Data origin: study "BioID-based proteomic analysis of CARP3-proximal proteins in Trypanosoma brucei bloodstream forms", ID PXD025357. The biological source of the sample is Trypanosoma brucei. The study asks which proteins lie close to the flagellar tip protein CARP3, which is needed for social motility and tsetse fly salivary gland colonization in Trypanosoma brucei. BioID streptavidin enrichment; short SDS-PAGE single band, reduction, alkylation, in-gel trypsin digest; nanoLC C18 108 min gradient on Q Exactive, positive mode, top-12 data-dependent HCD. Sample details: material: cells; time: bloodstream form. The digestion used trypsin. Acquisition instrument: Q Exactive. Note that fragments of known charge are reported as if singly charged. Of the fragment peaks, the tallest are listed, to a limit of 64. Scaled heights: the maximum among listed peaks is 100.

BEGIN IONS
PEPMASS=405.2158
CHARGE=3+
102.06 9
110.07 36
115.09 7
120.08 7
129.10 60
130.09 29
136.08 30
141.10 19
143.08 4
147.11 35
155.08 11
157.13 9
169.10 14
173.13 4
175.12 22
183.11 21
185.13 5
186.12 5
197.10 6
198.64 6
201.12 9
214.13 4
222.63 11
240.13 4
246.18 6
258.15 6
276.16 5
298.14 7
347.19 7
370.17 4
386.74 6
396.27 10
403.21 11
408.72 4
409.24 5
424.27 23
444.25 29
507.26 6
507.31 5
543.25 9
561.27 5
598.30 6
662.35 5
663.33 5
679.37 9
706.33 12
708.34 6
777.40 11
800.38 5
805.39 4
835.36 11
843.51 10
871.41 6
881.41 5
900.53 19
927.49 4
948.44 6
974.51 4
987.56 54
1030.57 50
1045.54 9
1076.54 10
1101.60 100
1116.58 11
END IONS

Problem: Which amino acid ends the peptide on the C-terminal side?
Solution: Lysine [K].

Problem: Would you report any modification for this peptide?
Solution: No, nothing to report.

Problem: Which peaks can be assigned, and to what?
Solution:
147.11,y1
246.18,y2
409.24,y3
679.37,y6
408.72,y7^2
974.51,y9
1045.54,y10
1116.58,y11
169.10,b2
240.13,b3
706.33,b8
805.39,b9
129.10,y1-H2O
130.09,y1-NH3
662.35,y6-NH3
141.10,a2
777.40,a9
110.07,Imm-H
136.08,Imm-Y

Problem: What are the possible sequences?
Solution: PAAGTHNGVYVK
Confidence in the match: 99%

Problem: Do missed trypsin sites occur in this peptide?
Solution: It has none.

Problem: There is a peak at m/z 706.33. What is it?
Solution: The peak at m/z 706.33 belongs to b8, i.e. the first 8 residues (PAAGTHNG), charge 1+.

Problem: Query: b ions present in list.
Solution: b2, b3, b8 and b9.

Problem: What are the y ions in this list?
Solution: y1, y2, y3, y6, y7, y9, y10 and y11.